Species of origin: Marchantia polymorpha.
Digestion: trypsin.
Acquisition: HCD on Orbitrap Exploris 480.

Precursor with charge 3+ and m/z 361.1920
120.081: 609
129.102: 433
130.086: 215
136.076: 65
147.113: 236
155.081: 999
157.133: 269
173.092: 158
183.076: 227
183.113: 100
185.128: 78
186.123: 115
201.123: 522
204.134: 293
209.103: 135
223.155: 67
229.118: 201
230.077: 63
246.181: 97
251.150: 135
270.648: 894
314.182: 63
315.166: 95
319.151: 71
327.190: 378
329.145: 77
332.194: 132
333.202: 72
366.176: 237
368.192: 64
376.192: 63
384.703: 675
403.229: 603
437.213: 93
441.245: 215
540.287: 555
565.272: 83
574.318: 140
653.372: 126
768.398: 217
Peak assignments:
129.10  y(1)-H2O
130.09  y(1)-NH3
147.11  y(1)
157.13  int AL-CO
173.09  a(2)
183.08  b(2)-H2O
185.13  int AL
186.12  y(2)-H2O
201.12  int LD-CO
204.13  y(2)
209.10  int HA
223.16  int LH-CO
229.12  int LD
251.15  int LH
270.65  y(5)(2+)
314.18  y(3)-H2O
315.17  y(3)-NH3
327.19  y(6)(2+)
332.19  y(3)
366.18  int DLH
376.19  y(7)-NH3(2+)
384.70  y(7)(2+)
403.23  y(4)
437.21  int DLHA
441.25  y(8)(2+)
540.29  y(5)
653.37  y(6)
768.40  y(7)
Putative peptide: EALDLHAQGK
Probability correct: 99%
PTMs: none
Molecular formula: C46H76N14O16
Monoisotopic mass: 1080.5564 Da
Bonds covered: 8 of 9
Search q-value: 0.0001
From protein: Uncharacterized protein (AXG93_4360s1130, A0A176W1C0)
Protein positions: 109-118
Protein's organism: Marchantia polymorpha
Measured neutral mass: 1080.554 Da
Residues the ladder does not order: E1-A2